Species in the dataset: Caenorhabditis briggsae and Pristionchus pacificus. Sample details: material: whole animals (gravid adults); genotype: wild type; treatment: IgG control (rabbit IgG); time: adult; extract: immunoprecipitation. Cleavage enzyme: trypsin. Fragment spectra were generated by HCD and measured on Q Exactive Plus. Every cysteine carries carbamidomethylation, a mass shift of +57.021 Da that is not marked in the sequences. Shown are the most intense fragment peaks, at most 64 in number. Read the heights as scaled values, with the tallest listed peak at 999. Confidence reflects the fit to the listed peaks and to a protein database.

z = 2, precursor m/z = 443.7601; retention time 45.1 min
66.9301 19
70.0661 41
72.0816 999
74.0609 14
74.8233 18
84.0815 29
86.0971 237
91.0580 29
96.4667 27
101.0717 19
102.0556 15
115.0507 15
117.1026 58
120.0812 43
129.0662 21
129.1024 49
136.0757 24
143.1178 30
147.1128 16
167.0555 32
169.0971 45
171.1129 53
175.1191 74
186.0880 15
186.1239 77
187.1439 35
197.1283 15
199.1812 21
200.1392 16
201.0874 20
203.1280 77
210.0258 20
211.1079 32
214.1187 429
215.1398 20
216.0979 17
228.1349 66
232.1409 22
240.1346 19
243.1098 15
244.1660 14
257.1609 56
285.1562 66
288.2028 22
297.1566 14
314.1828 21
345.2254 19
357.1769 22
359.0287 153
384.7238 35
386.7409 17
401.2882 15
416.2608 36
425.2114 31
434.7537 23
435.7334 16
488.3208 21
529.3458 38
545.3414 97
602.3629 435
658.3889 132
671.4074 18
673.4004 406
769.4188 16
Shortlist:
  GGVAGGSILR | very high
PTMs: none | Formula: C37H67N13O12 | Precursor mass error: +2.7 ppm | Intensity explained: 70% | Cleavages seen: 8 of 9 | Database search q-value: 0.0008 | Protein's organism: Pristionchus pacificus | Precursor neutral mass: 885.506 Da | Order taken from the database: none
Explained peaks:
y1 175.1191
y2 288.2028
y3 401.2882
y4 488.3208
y5 545.3414
y6 602.3629
y7 673.4004
y8++ 386.7409
b2 115.0507
b3 214.1187
b4 285.1562
a3 186.1239
a4 257.1609
prec-H2O++ 434.7537
AG-CO internal 101.0717
AG internal 129.0662
VA-CO internal 143.1178
VA internal 171.1129
AGG internal 186.0880
GVA internal 228.1349
Imm-V 72.0816
Imm-L/I 86.0971